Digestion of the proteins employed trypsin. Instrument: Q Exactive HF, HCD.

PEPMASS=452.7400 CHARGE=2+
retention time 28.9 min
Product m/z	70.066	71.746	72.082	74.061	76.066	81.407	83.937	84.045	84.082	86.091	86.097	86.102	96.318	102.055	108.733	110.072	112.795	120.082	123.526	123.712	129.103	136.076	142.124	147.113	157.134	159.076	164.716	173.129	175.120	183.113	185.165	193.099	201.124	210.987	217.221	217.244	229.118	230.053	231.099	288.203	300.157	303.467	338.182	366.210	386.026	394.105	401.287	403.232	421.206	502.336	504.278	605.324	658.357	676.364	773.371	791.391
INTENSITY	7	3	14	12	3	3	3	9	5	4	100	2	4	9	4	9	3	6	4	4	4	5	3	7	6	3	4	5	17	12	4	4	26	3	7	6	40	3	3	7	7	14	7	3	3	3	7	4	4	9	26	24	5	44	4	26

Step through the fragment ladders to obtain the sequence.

Precursor record: m/z 452.7400 | charge 2+ | neutral mass 903.465 Da.

Take water plus a proton (19.018) as the start and read the y series from the C-terminus:
y1 175.120: +156.102 = R
y3 403.232: +228.112 = a gap that fits D + L/I, or E + V, or M + P (order open)
y4 504.278: +101.046 = T
y5 605.324: +101.046 = T
y6 676.364: +71.040 = A
y7 791.391: +115.027 = D
Gap from the last y ion to MH+: 113.08 = L/I

b-ion series, N-terminus onward, starting at 1.007 (a proton):
b2 229.118: +228.111 = a gap that fits D + L/I, or E + V, or M + P (order open)
b3 300.157: +71.039 = A

Putting the steps together: LDATT(228.112 Da)R. This is not a full sequence. Any L could be I.

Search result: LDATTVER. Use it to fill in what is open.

228.112: VE, 228.111 by calculation
Whole peptide: calculated 903.466 Da, measured 903.465.

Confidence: almost certain
Annotation: 72.082 -> Imm-V, 74.061 -> Imm-T, 84.045 -> Imm-E-H2O, 86.097 -> Imm-L/I, 102.055 -> Imm-E, 175.120 -> y1, 201.124 -> a2, 229.118 -> b2, 300.157 -> b3, 403.232 -> y3, 504.278 -> y4, 605.324 -> y5, 658.357 -> y6-H2O, 676.364 -> y6, 791.391 -> y7